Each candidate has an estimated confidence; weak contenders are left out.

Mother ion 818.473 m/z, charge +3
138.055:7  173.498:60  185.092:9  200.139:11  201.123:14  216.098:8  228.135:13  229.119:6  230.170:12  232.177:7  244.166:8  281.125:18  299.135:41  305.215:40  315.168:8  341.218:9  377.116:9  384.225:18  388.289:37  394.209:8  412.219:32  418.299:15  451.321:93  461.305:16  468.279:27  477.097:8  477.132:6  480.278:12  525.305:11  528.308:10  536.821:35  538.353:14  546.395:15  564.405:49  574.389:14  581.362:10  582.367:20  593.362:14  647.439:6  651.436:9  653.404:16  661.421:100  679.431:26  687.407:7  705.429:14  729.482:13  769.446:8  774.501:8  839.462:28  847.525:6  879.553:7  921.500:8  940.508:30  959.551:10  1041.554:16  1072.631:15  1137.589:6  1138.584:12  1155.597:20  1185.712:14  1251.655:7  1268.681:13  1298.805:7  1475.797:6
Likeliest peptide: DLK(tmtpro)PSNLLLNTTC(cam)DLK(tmtpro)
Assignment confidence: low, 50%
Also possible: DLK(tmtpro)PSNLLINTTC(cam)DLK(tmtpro) - low, 50%
Mass alone cannot separate the I and L versions.
Measured neutral mass: 2452.397 Da
Matched peaks under the best match:
138.055:7[n/a]  173.498:60[n/a]  185.092:9[int PS]  200.139:11[int NL-CO]  201.123:14[a2]  216.098:8[int NT]  228.135:13[int NL]  229.119:6[b2]  230.170:12[n/a]  232.177:7[n/a]  244.166:8[n/a]  281.125:18[int PSN-H2O]  299.135:41[int PSN]  305.215:40[whole tag]  315.168:8[int SNL]  341.218:9[int NLL]  377.116:9[int TC(cam)D]  384.225:18[n/a]  388.289:37[n/a]  394.209:8[n/a]  412.219:32[int PSNL]  418.299:15[n/a]  451.321:93[y1]  461.305:16[n/a]  468.279:27[n/a]  477.097:8[n/a]  477.132:6[n/a]  480.278:12[b6²⁺]  525.305:11[int PSNLL]  528.308:10[b7-NH3²⁺]  536.821:35[b7²⁺]  538.353:14[n/a]  546.395:15[y2-H2O]  564.405:49[y2]  574.389:14[n/a]  581.362:10[n/a]  582.367:20[n/a]  593.362:14[b8²⁺]  647.439:6[n/a]  651.436:9[n/a]  653.404:16[n/a]  661.421:100[b3]  679.431:26[y3]  687.407:7[n/a]  705.429:14[n/a]  729.482:13[n/a]  769.446:8[n/a]  774.501:8[n/a]  839.462:28[y4]  847.525:6[n/a]  879.553:7[n/a]  921.500:8[n/a]  940.508:30[y5]  959.551:10[b6]  1041.554:16[y6]  1072.631:15[b7]  1137.589:6[y7-H2O]  1138.584:12[y7-NH3]  1155.597:20[y7]  1185.712:14[b8]  1251.655:7[y8-NH3]  1268.681:13[y8]  1298.805:7[b9]  1475.797:6[n/a]

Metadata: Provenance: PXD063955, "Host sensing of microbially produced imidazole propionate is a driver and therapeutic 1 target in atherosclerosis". Species: Mus musculus. Proteins were cut into peptides with trypsin. Instrument and fragmentation method: Orbitrap Fusion, HCD.